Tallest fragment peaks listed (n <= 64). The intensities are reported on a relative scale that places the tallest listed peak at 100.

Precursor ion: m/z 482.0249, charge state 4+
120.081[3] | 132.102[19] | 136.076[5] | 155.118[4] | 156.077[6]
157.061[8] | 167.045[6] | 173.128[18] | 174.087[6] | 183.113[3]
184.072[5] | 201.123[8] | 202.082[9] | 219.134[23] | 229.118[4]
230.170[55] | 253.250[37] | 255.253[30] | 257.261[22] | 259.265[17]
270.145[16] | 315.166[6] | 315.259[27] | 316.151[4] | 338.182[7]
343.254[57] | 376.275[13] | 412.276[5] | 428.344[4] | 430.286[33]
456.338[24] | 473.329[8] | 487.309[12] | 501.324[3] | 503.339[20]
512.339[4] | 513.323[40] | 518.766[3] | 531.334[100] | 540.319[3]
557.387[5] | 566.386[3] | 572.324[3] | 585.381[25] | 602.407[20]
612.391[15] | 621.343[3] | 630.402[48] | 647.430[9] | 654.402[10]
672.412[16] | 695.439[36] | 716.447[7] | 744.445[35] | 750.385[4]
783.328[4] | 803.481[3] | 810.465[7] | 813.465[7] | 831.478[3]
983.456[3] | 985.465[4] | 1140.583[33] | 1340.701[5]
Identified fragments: 376.275: y1 | 695.439: y3 | 810.465: y4 | 1140.583: y7 | 1340.701: y9 | 343.254: b1 | 456.338: b2 | 585.381: b3 | 672.412: b4 | 518.766: y6-NH3++ | 654.402: b4-H2O | 315.259: a1 | 428.344: a2 | 557.387: a3 | 136.076: immonium Y | 230.170: tag ion
Assignment: [+229.1629]-LLESLSQDDYRK[+229.1629] - high, 99%
Calculated monoisotopic mass: 1924.0671 Da
Backbone bonds with an ion: 8 of 11
Precursor neutral mass: 1924.070 Da

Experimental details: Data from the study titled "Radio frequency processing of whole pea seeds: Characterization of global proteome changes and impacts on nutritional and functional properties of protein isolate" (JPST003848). The sample was obtained from Lathyrus oleraceus subsp. oleraceus. Sample details: material: seed protein isolate. Proteins were digested with trypsin. The data come from Q Exactive.